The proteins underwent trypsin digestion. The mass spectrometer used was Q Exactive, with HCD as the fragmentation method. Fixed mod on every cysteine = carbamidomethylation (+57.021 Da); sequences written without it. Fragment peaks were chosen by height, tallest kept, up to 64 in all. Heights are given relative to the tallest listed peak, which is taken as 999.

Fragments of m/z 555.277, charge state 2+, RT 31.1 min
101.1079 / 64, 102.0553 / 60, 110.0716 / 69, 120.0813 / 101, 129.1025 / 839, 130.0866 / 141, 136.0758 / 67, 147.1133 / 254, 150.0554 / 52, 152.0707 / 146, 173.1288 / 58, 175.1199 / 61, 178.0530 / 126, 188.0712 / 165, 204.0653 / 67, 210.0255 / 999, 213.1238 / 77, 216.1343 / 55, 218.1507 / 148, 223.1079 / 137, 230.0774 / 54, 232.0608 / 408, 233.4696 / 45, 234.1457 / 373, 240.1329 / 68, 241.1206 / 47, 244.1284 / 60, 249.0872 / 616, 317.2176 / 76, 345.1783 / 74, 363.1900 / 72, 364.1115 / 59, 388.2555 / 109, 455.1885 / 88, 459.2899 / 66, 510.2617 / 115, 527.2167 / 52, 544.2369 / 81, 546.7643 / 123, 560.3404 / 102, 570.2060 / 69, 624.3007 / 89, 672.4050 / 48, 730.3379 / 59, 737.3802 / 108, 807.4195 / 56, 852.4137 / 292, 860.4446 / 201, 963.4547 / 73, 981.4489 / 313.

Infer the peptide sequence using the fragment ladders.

Neutral precursor mass: 1108.539 Da, from m/z 555.277 at charge 2+.

y ions in order from the C-terminus, measured from water plus a proton (19.018):
y1 147.1133: +128.0955 = K
y2 234.1457: +87.0324 = S
y3 363.1900: +129.0443 = E
y4 510.2617: +147.0717 = F
y5 624.3007: +114.0390 = N
y6 737.3802: +113.0795 = L/I
y7 852.4137: +115.0335 = D
y8 981.4489: +129.0352 = E
From the last y ion to the intact peptide (MH+): 128.10 = K

Peptide: KEDLNFESK | calculated mass: 1108.540 Da. The ladders do not distinguish L from I.

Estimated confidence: firm
Ion assignments: 101.1079 [a1]; 102.0553 [Imm-E]; 120.0813 [Imm-F]; 129.1025 [y1-H2O]; 130.0866 [y1-NH3]; 147.1133 [y1]; 216.1343 [y2-H2O]; 234.1457 [y2]; 240.1329 [b2-H2O]; 241.1206 [b2-NH3]; 345.1783 [a3]; 363.1900 [y3]; 510.2617 [y4]; 546.7643 [precursor-NH3^2]; 624.3007 [y5]; 730.3379 [b6-NH3]; 737.3802 [y6]; 852.4137 [y7]; 963.4547 [b8]; 981.4489 [y8]